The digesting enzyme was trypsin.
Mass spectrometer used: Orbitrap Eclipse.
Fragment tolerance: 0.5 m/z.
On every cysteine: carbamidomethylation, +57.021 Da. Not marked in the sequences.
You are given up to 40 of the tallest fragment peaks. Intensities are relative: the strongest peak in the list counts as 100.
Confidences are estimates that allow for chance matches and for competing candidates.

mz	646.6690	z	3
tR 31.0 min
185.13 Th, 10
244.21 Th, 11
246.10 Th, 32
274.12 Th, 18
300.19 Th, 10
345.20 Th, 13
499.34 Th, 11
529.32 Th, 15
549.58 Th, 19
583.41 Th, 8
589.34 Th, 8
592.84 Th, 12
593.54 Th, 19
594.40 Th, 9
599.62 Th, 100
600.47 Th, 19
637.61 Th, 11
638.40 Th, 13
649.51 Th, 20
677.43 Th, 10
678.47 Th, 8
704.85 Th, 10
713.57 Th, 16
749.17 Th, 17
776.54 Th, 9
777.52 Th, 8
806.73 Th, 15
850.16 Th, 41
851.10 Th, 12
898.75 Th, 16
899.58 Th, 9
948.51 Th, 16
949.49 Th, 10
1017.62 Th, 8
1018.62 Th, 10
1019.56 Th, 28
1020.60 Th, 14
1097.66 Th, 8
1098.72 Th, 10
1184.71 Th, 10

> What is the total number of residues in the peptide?
19 residues.

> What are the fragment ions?
244.21 (y2), 549.58 (y10++), 592.84 (y11++), 599.62 (y17+++), 638.40 (y6-H2O), 649.51 (y12++), 713.57 (y13++), 749.17 (y14++), 806.73 (y15++), 850.16 (y16++), 898.75 (y17++), 1097.66 (y10), 1184.71 (y11)

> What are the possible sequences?
AAPSDAQLSPTSRPEVSPK
Posterior probability: 99%
Runners-up: -